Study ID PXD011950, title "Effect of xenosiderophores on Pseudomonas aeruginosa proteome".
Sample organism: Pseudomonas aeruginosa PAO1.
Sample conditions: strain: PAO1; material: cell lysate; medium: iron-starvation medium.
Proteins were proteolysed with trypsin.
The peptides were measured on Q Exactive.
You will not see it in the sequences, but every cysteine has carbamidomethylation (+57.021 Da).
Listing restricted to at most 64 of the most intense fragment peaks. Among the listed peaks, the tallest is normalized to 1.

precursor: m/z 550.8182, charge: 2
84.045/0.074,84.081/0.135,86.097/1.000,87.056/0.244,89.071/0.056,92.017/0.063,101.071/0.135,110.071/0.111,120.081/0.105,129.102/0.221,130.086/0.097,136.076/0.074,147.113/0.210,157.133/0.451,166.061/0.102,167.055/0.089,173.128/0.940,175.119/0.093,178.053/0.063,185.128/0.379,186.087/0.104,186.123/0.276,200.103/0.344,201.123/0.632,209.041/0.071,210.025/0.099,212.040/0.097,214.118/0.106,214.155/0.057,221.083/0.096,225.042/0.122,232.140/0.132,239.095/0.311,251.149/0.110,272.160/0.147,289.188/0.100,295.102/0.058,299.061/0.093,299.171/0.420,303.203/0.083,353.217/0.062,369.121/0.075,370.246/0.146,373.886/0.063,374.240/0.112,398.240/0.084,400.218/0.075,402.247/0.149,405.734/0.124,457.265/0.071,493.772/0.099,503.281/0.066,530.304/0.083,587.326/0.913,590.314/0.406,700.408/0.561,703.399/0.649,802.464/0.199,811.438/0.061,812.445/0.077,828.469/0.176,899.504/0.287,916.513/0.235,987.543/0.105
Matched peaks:
| m/z | ion |
|---|---|
| 147.113 | y1 |
| 303.203 | y3 |
| 374.240 | y4 |
| 503.281 | y5 |
| 590.314 | y6 |
| 703.399 | y7 |
| 802.464 | y8 |
| 916.513 | y9 |
| 987.543 | y10 |
| 185.128 | b2 |
| 299.171 | b3 |
| 398.240 | b4 |
| 129.102 | y1-H2O |
| 130.086 | y1-NH3 |
| 157.133 | a2 |
| 370.246 | a4 |
| 84.045 | immonium E-H2O |
| 84.081 | immonium K-NH3 |
| 86.097 | immonium L/I |
| 87.056 | immonium N |
Plausible peptides:
* LANVLSEAGVK (high, 99%)
PTMs: none
Elemental formula: C48H85N13O16
Calculated monoisotopic mass: 1099.6237 Da
Error: -1.7 ppm
Bond coverage: 9 of 10
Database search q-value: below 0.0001
Species: Pseudomonas aeruginosa
Neutral mass: 1099.622 Da
Order not fixed by the main ion series: G9-V10